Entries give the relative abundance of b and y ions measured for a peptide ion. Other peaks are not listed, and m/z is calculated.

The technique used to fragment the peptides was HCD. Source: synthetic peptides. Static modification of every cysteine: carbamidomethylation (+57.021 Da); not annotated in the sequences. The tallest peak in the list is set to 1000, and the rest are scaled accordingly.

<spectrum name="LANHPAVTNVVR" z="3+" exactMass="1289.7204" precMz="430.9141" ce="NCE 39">
<mass_to_charge>137.597 175.119 185.128 187.132 218.619 267.145 274.187 294.677 299.171 302.664 352.198 373.256 428.256 436.230 487.299 496.785 533.283 588.346 604.320 687.415 703.389 758.452 804.436 855.505 918.479 992.564</mass_to_charge>
<RelativeIntensity>3 1000 166 17 15 30 518 5 43 65 12 336 88 254 392 19 58 394 156 174 38 214 6 965 4 16</RelativeIntensity>
<ion>"y2^2" "y1" "b2" "y3^2" "b4^2" "b5^2" "y2" "y5^2" "b3" "b6^2" "b7^2" "y3" "y8^2" "b4" "y4" "y9^2" "b5" "y5" "b6" "y6" "b7" "y7" "b8" "y8" "b9" "y9"</ion>
</spectrum>

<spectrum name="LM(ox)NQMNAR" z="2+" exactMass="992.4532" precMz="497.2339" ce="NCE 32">
<mass_to_charge>175.119 246.156 261.127 360.199 367.174 375.170 440.692 491.239 503.228 619.298 733.341 880.376</mass_to_charge>
<RelativeIntensity>94 58 157 129 13 40 122 203 10 164 1000 116</RelativeIntensity>
<ion>"y1" "y2" "b2" "y3" "y6^2" "b3" "y7^2" "y4" "b4" "y5" "y6" "y7"</ion>
</spectrum>

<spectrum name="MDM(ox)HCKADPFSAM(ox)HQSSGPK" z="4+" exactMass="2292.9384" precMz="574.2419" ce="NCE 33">
<mass_to_charge>147.113 244.166 247.075 301.187 370.688 388.219 410.151 430.536 445.669 475.251 479.724 503.183 523.240 551.709 588.599 596.774 603.310 634.286 645.301 668.760 683.298 702.814 721.640 738.333 740.369 1005.359 1045.473</mass_to_charge>
<RelativeIntensity>128 90 94 59 141 62 74 196 151 179 68 708 214 62 60 169 225 57 1000 55 87 121 129 114 218 110 107</RelativeIntensity>
<ion>"y1" "y2" "b2" "y3" "y7^2" "y4" "b6^2" "y12^3" "b7^2" "y5" "y9^2" "b8^2" "y10^2" "b9^2" "y16^3" "y11^2" "y6" "y17^3" "y12^2" "b11^2" "y18^3" "y13^2" "y19^3" "y14^2" "y7" "b8" "y10"</ion>
</spectrum>

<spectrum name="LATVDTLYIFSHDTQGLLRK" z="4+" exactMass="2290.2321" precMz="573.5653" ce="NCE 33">
<mass_to_charge>147.113 185.128 286.176 293.705 303.214 408.259 416.298 434.570 465.772 472.265 500.271 526.619 529.382 534.301 564.314 577.817 586.404 597.997 601.319 636.339 651.352 669.362 707.894 714.462 789.425 815.510 845.967 877.467 896.491 930.537 954.005 995.020 1003.539 1067.596 1154.628 1301.696 1414.780</mass_to_charge>
<RelativeIntensity>35 432 113 16 47 12 73 57 31 34 19 53 30 291 42 377 168 18 60 38 929 33 694 66 1000 169 228 18 206 160 662 25 125 80 112 105 30</RelativeIntensity>
<ion>"y1" "b2" "b3" "y5^2" "y2" "y7^2" "y3" "y11^3" "y8^2" "y12^3" "b5" "y13^3" "y4" "y9^2" "y14^3" "y10^2" "y5" "y15^3" "b6" "y16^3" "y11^2" "y17^3" "y12^2" "y6" "y13^2" "y7" "y14^2" "b8" "y15^2" "y8" "y16^2" "b18^2" "y17^2" "y9" "y10" "y11" "y12"</ion>
</spectrum>

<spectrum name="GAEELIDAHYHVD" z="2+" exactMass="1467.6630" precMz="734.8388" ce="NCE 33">
<mass_to_charge>129.066 134.045 233.113 258.108 370.172 387.151 500.235 533.235 618.786 670.294 741.331 856.358 969.442 1082.526 1211.569</mass_to_charge>
<RelativeIntensity>564 177 165 667 559 896 405 428 292 339 477 851 1000 631 197</RelativeIntensity>
<ion>"b2" "y1" "y2" "b3" "y3" "b4" "b5" "y4" "b11^2" "y5" "y6" "y7" "y8" "y9" "y10"</ion>
</spectrum>

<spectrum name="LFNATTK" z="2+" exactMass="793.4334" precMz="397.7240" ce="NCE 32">
<mass_to_charge>147.113 248.160 261.160 341.182 349.208 420.245 534.288 681.357</mass_to_charge>
<RelativeIntensity>572 637 151 15 537 348 1000 896</RelativeIntensity>
<ion>"y1" "y2" "b2" "y6^2" "y3" "y4" "y5" "y6"</ion>
</spectrum>